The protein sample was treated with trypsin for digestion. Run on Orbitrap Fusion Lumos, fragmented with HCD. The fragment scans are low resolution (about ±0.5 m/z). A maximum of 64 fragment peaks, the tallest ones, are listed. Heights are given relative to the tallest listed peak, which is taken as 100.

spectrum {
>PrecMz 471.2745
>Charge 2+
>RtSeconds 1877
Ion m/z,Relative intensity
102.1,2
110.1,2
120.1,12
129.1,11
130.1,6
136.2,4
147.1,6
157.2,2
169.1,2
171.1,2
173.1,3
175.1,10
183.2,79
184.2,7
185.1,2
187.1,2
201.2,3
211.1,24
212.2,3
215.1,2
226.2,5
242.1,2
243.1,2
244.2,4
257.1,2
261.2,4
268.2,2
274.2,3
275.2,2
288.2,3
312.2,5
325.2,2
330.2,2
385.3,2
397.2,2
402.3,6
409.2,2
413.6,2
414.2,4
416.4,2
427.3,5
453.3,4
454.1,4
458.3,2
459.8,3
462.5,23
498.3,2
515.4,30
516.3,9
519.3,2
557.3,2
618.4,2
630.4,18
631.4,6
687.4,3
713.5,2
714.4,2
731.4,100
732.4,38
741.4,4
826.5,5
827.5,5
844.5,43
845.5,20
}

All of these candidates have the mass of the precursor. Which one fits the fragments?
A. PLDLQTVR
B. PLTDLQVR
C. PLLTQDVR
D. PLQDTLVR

Answer: B

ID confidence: confident, 99%
Fragment annotation: 731.4: y6+, 183.2: a2+, 844.5: y7+, 732.4: y6+ M+1, 515.4: y4+, 211.1: b2+, 462.5: precursor-H2O++, 845.5: y7+ M+1, 630.4: y5+, 175.1: y1+, 516.3: y4+ M+1, 631.4: y5+ M+1, 402.3: y3+, 826.5: y7-H2O+, 427.3: b4+, 312.2: b3+, 274.2: y2+, 257.1: y2-NH3+, 409.2: b4-H2O+, 385.3: y3-NH3+, 714.4: y6-NH3+, 713.5: y6-H2O+, 157.2: y1-H2O+